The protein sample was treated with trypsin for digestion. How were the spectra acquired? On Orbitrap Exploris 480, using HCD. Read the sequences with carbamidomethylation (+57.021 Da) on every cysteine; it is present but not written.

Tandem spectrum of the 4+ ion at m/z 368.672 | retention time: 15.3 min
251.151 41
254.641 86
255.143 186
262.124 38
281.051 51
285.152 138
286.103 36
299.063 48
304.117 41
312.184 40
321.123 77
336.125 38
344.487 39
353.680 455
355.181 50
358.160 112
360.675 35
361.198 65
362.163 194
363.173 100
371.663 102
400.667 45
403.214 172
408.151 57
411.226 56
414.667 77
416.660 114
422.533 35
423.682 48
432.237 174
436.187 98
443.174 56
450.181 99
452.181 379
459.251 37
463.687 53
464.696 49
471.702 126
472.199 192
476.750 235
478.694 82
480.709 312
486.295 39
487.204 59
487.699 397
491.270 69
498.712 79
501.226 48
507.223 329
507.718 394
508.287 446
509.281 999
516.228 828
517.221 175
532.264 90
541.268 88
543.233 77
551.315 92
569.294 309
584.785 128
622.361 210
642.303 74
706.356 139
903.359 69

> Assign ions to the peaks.
361.198 -> y2 +WR; 432.237 -> y3 +A; 569.294 -> y4 +H; 285.152 -> y4 2+; 706.356 -> y5 +H; 353.680 -> y5 2+; 403.214 -> y6 2+ +V; 476.750 -> y7 2+ +F; 541.268 -> y8 2+ +E; 584.785 -> y9 2+ +S; 642.303 -> y10 2+ +D; 304.117 -> b3 +STD; 532.264 -> y8-H2O 2+; 286.103 -> b3-H2O

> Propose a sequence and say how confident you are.
* STDSEFVHHAWR	99%

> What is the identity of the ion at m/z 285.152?
You are looking at y4 2+ at m/z 285.152, which corresponds to the last 4 residues (HAWR), charge 2+.

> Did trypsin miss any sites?
None present.

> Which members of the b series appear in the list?
b3.